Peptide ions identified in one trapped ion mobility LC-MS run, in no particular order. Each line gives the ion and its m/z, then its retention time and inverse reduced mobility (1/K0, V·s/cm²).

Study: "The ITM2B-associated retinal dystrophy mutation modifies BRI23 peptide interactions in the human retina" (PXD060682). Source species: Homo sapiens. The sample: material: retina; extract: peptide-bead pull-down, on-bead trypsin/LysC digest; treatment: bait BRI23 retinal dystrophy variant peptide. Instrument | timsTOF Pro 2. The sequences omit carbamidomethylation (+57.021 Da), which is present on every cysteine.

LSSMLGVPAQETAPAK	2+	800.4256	24.3	1.066
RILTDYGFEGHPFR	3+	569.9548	25.7	0.882
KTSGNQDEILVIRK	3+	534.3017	15.2	0.840
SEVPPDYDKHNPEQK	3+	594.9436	8.3	0.806
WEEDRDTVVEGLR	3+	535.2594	21.2	0.814
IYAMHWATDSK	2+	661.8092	21.2	0.987
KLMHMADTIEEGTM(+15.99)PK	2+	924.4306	19.9	1.188
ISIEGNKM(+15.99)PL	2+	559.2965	28.7	0.865
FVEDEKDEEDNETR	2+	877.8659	8.1	1.029
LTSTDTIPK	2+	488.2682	11.5	0.824
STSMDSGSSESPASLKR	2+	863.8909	9.9	1.142
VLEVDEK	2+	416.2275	12.9	0.791
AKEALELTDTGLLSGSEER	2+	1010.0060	29.7	1.191
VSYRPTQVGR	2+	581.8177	9.4	0.900
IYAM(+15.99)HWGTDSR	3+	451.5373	21.2	0.772
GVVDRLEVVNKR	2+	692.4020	16.5	1.020
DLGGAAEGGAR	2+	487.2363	8.2	0.806
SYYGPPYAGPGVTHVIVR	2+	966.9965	28.3	1.176
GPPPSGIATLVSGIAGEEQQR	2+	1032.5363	39.6	1.209
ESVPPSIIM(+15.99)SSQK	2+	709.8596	24.0	1.042
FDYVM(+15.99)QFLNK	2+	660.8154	38.7	0.962
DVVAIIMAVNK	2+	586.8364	40.9	0.928
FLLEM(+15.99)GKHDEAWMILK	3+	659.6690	37.5	0.929
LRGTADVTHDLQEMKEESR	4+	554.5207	21.1	0.831
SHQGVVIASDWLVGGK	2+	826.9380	32.4	1.080
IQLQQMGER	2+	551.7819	16.6	0.882
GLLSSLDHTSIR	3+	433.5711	27.3	0.778